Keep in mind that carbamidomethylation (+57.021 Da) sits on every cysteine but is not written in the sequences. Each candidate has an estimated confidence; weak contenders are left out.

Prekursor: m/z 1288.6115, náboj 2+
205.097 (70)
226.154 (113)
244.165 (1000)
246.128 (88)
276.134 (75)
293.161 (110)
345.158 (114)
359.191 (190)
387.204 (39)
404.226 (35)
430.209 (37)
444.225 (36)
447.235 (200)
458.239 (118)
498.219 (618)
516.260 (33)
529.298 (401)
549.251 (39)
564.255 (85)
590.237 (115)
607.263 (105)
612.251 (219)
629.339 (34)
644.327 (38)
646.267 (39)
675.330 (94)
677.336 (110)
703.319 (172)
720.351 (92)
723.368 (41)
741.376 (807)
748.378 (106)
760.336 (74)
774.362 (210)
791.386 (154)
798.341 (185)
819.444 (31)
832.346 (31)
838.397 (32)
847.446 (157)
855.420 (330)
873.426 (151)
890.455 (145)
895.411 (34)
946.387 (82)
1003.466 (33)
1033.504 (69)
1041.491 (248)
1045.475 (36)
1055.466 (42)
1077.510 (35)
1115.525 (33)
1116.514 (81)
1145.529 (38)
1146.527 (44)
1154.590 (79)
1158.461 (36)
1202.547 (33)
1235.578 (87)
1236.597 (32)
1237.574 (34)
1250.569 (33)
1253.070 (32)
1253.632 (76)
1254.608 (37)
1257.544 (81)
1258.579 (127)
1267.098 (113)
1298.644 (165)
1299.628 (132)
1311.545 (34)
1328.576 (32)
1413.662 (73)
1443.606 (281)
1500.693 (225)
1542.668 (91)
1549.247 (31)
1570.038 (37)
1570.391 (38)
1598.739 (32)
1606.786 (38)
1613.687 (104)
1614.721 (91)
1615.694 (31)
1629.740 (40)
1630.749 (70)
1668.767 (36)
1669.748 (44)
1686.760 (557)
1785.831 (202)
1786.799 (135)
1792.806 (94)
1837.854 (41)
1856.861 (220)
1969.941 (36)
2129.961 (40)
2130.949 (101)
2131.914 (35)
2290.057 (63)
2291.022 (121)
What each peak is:
* 205.097 = b2
* 226.154 = y2-H2O
* 244.165 = y2
* 276.134 = b3
* 345.158 = int CIA
* 359.191 = y3
* 387.204 = int SIW
* 430.209 = b4-NH3
* 444.225 = int CIAV
* 447.235 = b4
* 498.219 = int PDGID
* 516.260 = int AK(+43.01)CI
* 529.298 = y5
* 590.237 = b5-NH3
* 607.263 = b5
* 644.327 = y6
* 703.319 = b6-NH3
* 720.351 = b6
* 723.368 = y7-H2O
* 741.376 = y7
* 774.362 = b7-NH3
* 791.386 = b7
* 838.397 = y8-NH3
* 855.420 = y8
* 873.426 = b8-NH3
* 890.455 = b8
* 1041.491 = y9
* 1146.527 = b11-NH3
* 1154.590 = y10
* 1298.644 = y12
* 1413.662 = y13
* 1500.693 = y14
* 1629.740 = y15
* 1630.749 = y15 iso1
* 1686.760 = y16
* 1785.831 = y17
* 1856.861 = y18
* 1969.941 = y19
* 2129.961 = y20
* 2130.949 = y20 iso1
Top hit: FGAK(+43.01)CIAVGESDGSIWNPDGIDPK (confidence 0.90); (+43.01)-FGAKCIAVGESDGSIWNPDGIDPK (confidence 0.10)
Too few site-determining ions to place the modification firmly.
PTMs: carbamylation on K4 | Calculated mass: 2575.2013 Da | Precursor mass error: +2.8 ppm | Bonds covered: 19 of 23 | Order not shown by the fragments: F1-G2, G13-S14, G20-I21, P23-K24

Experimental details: Sample species: Homo sapiens. Sample conditions: strain: LoVo. Proteins were subjected to digestion with trypsin. The fragmentation method was HCD.